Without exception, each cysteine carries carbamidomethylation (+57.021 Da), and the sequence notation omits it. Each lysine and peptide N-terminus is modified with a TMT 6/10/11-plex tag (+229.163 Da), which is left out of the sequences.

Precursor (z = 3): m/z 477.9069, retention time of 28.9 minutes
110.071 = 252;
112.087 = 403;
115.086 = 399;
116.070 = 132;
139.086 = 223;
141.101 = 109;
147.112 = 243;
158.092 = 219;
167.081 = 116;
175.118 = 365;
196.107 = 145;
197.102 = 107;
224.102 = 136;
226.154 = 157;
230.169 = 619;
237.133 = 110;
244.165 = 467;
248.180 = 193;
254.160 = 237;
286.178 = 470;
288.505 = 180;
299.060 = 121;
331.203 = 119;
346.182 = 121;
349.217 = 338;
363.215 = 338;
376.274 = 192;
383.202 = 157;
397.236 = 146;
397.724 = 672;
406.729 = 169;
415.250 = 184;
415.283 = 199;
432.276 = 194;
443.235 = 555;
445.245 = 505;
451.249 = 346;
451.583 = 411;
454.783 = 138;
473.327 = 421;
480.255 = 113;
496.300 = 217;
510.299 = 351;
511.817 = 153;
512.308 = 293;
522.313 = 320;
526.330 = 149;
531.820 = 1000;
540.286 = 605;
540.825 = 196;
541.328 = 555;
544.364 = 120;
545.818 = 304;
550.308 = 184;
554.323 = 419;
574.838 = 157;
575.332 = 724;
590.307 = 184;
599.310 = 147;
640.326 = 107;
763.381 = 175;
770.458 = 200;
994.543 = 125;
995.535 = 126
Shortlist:
* GAGRPGS(ph)PPGGGR | very strong
Formula: C53[13C]4H96N20[15N]O20P
Calculated monoisotopic mass: 1430.6983 Da
Error: +0.4 ppm
Intensity explained: 33%
Backbone bonds with an ion: 7 of 12
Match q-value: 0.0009
From protein: Cytochrome P450 27C1 (CYP27C1, Q4G0S4)
Protein positions: 52-64
Protein's organism: Homo sapiens
Measured neutral mass: 1430.699 Da
Residues the ladder does not order: G1-G3, P5-G6
Annotation:
- 112.087: imm R-17
- 158.092: y1-17
- 175.118: y1
- 230.169: tag ion
- 286.178: b4^2+
- 346.182: y4
- 363.215: b6^2+
- 397.236: b3-18
- 397.724: b7-98^2+
- 415.250: b3
- 443.235: y5
- 445.245: precursor-98^3+
- 540.286: y6
- 554.323: b4-17
- 763.381: y9-98

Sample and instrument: Sample: Homo sapiens. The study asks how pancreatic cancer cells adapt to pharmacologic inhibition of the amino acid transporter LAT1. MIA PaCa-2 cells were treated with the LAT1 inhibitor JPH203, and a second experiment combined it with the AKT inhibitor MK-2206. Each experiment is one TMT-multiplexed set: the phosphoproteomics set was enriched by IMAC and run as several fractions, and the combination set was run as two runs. Cell lysates digested, labelled with tandem mass tags, phosphopeptides enriched by immobilized metal affinity chromatography (stepwise elution fractions); LC-MS/MS on a Q Exactive with MS2-based TMT quantitation. Enzymatic digestion was performed using trypsin. MS used: Q Exactive.